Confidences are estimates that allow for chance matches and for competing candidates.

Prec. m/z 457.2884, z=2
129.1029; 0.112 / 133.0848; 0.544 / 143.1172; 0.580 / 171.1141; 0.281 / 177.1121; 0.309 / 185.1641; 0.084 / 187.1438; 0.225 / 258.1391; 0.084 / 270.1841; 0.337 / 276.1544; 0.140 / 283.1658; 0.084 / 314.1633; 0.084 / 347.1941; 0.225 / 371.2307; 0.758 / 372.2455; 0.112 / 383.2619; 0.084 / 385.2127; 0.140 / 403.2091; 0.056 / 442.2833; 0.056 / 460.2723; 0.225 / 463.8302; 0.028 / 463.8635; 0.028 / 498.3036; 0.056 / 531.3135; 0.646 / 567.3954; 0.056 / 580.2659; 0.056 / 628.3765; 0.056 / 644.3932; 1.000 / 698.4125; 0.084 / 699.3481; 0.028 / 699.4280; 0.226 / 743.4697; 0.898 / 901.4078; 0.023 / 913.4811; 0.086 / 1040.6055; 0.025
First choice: GLVLALAEK
ID confidence: secure
Modifications: none
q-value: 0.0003
Protein: Prostaglandin reductase-3 (LOC101496676, A0A1S2YIY3)
Precursor neutral mass: 912.562 Da
Identified fragments:
- y6, 644.39
- y7, 743.47
- y5, 531.31
- a2, 143.12
- b3, 270.18
- b2, 171.11
- y3, 347.19
- y4, 460.27
- y2, 276.15
- y1-H2O, 129.10
- b4, 383.26
- b6, 567.40

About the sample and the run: The material is from Cicer arietinum. Digested with trypsin. Source instrument: TripleTOF 6600.